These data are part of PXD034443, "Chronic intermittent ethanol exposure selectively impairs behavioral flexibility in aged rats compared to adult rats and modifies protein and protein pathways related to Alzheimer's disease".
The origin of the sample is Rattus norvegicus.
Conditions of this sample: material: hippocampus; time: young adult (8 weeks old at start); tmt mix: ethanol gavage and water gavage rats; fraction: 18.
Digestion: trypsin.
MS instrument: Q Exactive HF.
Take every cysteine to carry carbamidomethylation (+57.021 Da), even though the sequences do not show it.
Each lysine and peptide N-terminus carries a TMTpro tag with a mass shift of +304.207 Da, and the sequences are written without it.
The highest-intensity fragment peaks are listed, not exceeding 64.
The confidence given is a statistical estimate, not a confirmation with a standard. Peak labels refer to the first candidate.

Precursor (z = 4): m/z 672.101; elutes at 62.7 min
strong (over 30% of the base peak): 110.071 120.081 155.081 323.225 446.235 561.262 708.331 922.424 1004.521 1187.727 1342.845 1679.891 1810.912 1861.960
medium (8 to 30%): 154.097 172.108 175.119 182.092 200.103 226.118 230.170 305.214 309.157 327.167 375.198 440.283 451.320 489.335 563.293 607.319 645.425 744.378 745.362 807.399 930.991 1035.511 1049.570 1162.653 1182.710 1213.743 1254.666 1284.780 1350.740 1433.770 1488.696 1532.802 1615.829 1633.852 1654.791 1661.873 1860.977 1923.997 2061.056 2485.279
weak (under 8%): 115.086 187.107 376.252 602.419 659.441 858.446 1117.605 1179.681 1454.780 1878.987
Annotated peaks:
- 175.119: y1 +R
- 375.198: y3 +AE
- 446.235: y4 +A
- 561.262: y5 +D
- 708.331: y6 +F
- 807.399: y7 +V
- 922.424: y8 +D
- 1035.511: y9 +L
- 1179.681: b8
- 1878.987: b15
- 1488.696: y14-18
- 1049.570: b7-17
- 1162.653: b8-17
- 1532.802: b12-17
- 1633.852: b13-17
- 1860.977: b15-18
- 1861.960: b15-17
- 930.991: b15-18^2
- 309.157: int. PQT-18
- 327.167: int. PQT
- 563.293: int. PQTVH
- 110.071: imm(H)
- 120.081: imm(F)
- 305.214: cleaved tag
Suggested sequence: QAPQTVHLPSGETLDVFDAAER
Match confidence: 90%
Alternatives: n/a
Calculated mass: 2684.3730 Da | Matched intensity: 39% | Bond coverage: 9 of 21 | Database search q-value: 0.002 | Species: Rattus norvegicus | Residues the ladder does not order: Q1-L8, P9-T13, A20-E21